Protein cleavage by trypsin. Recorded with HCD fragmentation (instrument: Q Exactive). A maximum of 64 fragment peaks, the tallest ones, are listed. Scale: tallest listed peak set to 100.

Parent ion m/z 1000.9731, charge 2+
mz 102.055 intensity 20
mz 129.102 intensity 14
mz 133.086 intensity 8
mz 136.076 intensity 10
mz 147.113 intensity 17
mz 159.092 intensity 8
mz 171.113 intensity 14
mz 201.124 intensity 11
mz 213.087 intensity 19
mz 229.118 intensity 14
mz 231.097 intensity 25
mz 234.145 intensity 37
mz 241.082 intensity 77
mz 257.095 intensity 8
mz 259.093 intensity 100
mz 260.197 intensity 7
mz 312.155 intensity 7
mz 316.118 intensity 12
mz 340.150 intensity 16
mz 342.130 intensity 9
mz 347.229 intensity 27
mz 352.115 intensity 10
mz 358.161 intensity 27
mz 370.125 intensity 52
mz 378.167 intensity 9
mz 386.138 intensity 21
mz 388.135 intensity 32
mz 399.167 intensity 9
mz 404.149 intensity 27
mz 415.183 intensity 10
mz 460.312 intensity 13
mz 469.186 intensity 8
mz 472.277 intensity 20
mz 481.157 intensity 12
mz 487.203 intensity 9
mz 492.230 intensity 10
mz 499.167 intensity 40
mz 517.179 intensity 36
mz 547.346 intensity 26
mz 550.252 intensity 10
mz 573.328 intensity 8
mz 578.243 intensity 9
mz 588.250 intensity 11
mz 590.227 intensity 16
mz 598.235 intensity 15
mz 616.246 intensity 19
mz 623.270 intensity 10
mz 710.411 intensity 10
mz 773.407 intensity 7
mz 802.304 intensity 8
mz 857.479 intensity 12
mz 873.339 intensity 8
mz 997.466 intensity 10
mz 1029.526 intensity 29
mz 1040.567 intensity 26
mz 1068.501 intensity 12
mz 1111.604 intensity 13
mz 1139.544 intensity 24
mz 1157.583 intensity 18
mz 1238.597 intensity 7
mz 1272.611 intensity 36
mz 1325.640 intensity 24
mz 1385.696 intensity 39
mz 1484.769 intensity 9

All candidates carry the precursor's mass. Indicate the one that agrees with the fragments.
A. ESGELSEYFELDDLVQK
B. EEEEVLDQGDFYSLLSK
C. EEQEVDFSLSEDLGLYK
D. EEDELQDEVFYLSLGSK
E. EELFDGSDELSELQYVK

The answer is B.

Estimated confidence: firm
Interpreted peaks:
m/z 102.055: a1
m/z 129.102: y1-H2O
m/z 136.076: immonium Y
m/z 147.113: y1
m/z 201.124: internal SL
m/z 229.118: internal EV
m/z 231.097: a2
m/z 234.145: y2
m/z 241.082: b2-H2O
m/z 259.093: b2
m/z 340.150: internal EEV-H2O
m/z 347.229: y3
m/z 358.161: internal EEV
m/z 370.125: b3-H2O
m/z 388.135: b3
m/z 460.312: y4
m/z 487.203: internal EEEV
m/z 499.167: b4-H2O
m/z 517.179: b4
m/z 547.346: y5
m/z 588.250: a5
m/z 598.235: b5-H2O
m/z 616.246: b5
m/z 710.411: y6
m/z 857.479: y7
m/z 1029.526: y9
m/z 1157.583: y10
m/z 1272.611: y11
m/z 1385.696: y12
m/z 1484.769: y13